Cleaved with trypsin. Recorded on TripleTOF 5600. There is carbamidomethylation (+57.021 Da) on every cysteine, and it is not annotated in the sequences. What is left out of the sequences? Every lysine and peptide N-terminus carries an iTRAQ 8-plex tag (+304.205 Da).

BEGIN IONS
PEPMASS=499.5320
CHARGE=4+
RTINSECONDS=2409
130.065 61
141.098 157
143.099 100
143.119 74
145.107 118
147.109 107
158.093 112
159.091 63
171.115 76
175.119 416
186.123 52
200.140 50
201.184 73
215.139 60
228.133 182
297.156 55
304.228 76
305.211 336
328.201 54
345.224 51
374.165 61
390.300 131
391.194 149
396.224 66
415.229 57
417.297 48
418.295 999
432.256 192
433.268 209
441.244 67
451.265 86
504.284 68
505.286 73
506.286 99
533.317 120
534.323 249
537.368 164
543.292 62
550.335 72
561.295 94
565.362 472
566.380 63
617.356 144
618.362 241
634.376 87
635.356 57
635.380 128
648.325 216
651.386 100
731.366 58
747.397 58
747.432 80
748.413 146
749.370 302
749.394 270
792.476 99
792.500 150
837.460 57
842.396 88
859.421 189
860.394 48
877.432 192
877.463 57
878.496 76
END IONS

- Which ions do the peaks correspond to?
  175.119 = y1+ | 345.224 = y3+ | 432.256 = y4+ | 561.295 = y5+ | 648.325 = y6+ | 749.370 = y7+ | 877.432 = y8+ | 418.295 = b1+ | 565.362 = b2+ | 792.500 = b5+ | 158.093 = y1-NH3+ | 328.201 = y3-NH3+ | 415.229 = y4-NH3+ | 543.292 = y5-H2O+ | 731.366 = y7-H2O+ | 859.421 = y8-H2O+ | 860.394 = y8-NH3+ | 390.300 = a1+ | 537.368 = a2+ | 200.140 = internal LN-CO | 228.133 = internal LN | 305.211 = intact tag

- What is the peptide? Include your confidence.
  LFIGGLNVQTSESGLR (99%)

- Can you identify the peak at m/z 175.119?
  m/z 175.119 is labelled y1+, which refers to the last residue (R), charge 1+.

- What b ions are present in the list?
  b1, b2 and b5.